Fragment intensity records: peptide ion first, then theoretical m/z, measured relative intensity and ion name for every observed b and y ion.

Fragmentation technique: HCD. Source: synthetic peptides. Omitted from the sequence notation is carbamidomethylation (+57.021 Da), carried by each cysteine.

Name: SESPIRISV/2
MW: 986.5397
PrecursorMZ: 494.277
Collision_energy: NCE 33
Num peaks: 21
118.086 7 y1
205.118 10 y2
217.082 76 b2
294.197 1 y5++
304.114 12 b3
318.202 1 y3
335.680 1 b6++
342.724 50 y6++
386.240 7 y7++
392.222 1 b7++
401.167 1 b4
435.738 1 b8++
474.303 16 y4
514.251 1 b5
587.388 23 y5
670.352 6 b6
684.440 89 y6
771.472 100 y7
783.436 2 b7
870.468 2 b8
900.515 1 y8

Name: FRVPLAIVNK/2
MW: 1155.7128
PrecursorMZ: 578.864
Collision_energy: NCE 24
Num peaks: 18
147.113 23 y1
261.156 68 y2
304.177 7 b2
342.713 3 b6++
360.224 30 y3
399.255 13 b7++
403.245 7 b3
448.789 9 b8++
473.308 9 y4
505.811 3 b9++
544.345 4 y5
613.382 7 b5
684.419 32 b6
754.482 8 y7
797.503 91 b7
853.551 10 y8
896.572 100 b8
1010.615 36 b9

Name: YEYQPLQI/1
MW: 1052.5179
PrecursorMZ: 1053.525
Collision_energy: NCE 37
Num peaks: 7
132.102 3 y1
260.160 23 y2
293.113 100 b2
373.245 6 y3
456.177 10 b3
470.297 9 y4
584.235 2 b4

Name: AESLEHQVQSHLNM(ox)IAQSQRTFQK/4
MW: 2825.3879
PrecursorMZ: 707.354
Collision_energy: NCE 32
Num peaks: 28
147.113 89 y1
201.087 100 b2
288.119 57 b3
401.203 19 b4
511.773 15 y8++
523.287 17 y4
573.298 21 y14+++
602.293 16 b16+++
602.309 16 y15+++
623.794 29 b11++
667.305 41 b6
680.336 40 b12++
734.372 38 y12++
737.358 35 b13++
766.390 47 y19+++
790.914 24 y13++
802.392 21 b21+++
809.405 43 y20+++
810.875 26 b14++
851.415 25 b22+++
859.444 21 y14++
867.417 42 b15++
876.110 44 y22+++
894.432 97 b8
902.936 29 b16++
902.960 29 y15++
1016.523 27 y17++
1093.575 30 y9

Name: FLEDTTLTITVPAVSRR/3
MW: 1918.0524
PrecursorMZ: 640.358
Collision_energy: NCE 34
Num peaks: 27
175.119 10 y1
261.160 22 b2
331.220 1 y2
343.209 7 y6++
390.202 2 b3
392.743 2 y7++
418.252 1 y3
443.267 4 y8++
499.809 7 y9++
505.229 1 b4
517.320 1 y4
550.333 17 y10++
588.358 1 y5
606.277 1 b5
606.875 16 y11++
657.399 19 y12++
685.410 16 y6
707.325 1 b6
707.922 42 y13++
765.436 45 y14++
784.479 3 y7
829.957 100 y15++
885.526 7 y8
886.499 19 y16++
998.611 3 y9
1099.658 4 y10
1212.742 1 y11

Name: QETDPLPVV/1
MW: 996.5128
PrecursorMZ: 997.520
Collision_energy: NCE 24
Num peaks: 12
258.108 2 b2
314.207 37 y3
359.156 2 b3
427.292 1 y4
474.183 10 b4
524.344 37 y5
571.236 7 b5
639.371 4 y6
684.320 100 b6
740.419 7 y7
781.373 3 b7
880.441 36 b8

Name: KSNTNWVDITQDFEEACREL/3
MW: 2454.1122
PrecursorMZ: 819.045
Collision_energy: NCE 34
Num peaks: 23
132.102 19 y1
366.177 7 b6++
415.711 5 b7++
417.246 35 y3
431.225 7 b4
473.225 8 b8++
545.268 16 b5
577.276 52 y4
580.291 18 b10++
648.313 84 y5
701.833 4 b12++
731.347 46 b6
777.356 100 y6
830.416 44 b7
906.399 76 y7
945.442 90 b8
1053.467 47 y8
1058.526 33 b9
1159.574 10 b10
1168.494 47 y9
1296.552 18 y10
1397.600 9 y11
1402.660 5 b12

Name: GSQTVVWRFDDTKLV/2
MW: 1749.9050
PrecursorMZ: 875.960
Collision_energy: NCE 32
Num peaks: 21
145.061 7 b2
231.170 25 y2
273.119 9 b3
359.265 16 y3
374.167 36 b4
460.313 15 y4
473.235 19 b5
572.304 7 b6
760.878 6 b13++
803.933 15 y13++
817.420 100 b14++
914.484 17 b8
993.536 12 y8
1176.580 24 b10
1179.616 35 y9
1278.684 43 y10
1291.607 80 b11
1377.753 15 y11
1392.654 40 b12
1478.800 12 y12
1520.749 17 b13

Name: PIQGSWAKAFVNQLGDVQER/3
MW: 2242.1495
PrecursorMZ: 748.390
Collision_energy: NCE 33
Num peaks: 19
175.119 28 y1
211.144 52 b2
339.203 35 b3
432.220 20 y3
531.289 52 y4
646.315 14 y5
703.337 100 y6
714.375 9 b13++
740.373 11 b7
752.399 23 y13++
816.421 66 y7
944.480 28 y8
952.984 23 y17++
1017.014 23 y18++
1058.522 44 y9
1086.573 13 b10
1157.591 22 y10
1304.659 19 y11
1375.696 28 y12

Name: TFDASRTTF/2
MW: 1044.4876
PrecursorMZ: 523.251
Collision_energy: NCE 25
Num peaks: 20
166.086 5 y1
249.123 23 b2
267.134 2 y2
341.680 1 y6++
364.150 11 b3
368.182 1 y3
390.188 1 b7++
399.193 1 y7++
435.187 2 b4
440.712 2 b8++
472.727 5 y8++
522.219 1 b5
524.283 2 y4
611.315 12 y5
678.321 1 b6
682.352 19 y6
779.368 5 b7
797.379 100 y7
880.416 5 b8
944.447 4 y8

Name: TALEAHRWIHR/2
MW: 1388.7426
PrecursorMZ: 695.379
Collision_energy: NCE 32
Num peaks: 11
173.092 14 b2
175.119 100 y1
286.176 8 b3
312.178 9 y2
452.754 6 y6++
488.273 33 y7++
608.323 8 b10++
611.341 18 y4
779.416 9 b7
1078.579 11 b9
1215.638 28 b10